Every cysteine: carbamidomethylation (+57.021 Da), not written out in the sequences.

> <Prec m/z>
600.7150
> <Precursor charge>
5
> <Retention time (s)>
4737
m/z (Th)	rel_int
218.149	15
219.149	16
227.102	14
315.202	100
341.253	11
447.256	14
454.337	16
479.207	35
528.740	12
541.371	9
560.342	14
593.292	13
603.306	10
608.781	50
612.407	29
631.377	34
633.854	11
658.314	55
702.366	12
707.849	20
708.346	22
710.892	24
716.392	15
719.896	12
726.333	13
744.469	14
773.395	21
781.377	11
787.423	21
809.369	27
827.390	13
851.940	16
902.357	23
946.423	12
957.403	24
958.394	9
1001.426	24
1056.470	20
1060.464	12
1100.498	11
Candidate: KVIISAPAKNEDATFVVGVNHTDYDPAK (0.99)
Modified residues: none
Matched intensity: 55%
Bond coverage: 15 of 27
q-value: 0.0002
Measured neutral mass: 2998.539 Da
Residues the ladder does not order: K1-I3, P7-D12, A13-T14, G18-V19, T22-D23, Y24-D25, A27-K28
Assigned peaks:
mz,ion
218.149,y2+
315.202,y3+
593.292,y5+
809.369,y7+
946.423,y8+
1060.464,y9+
608.781,y11++
658.314,y12++
707.849,y13++
781.377,y14++
341.253,b3+
454.337,b4+
541.371,b5+
612.407,b6+
633.854,b12++
719.896,b14++
710.892,b14-H2O++
447.256,int. TFVV
708.346,y13++ isotope

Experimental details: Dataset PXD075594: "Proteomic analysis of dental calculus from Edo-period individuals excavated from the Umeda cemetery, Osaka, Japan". Sample details: organism: Homo sapiens; material: dental calculus (archaeological). Enzymatic digestion was performed using trypsin. These are HCD spectra acquired on Q Exactive Plus.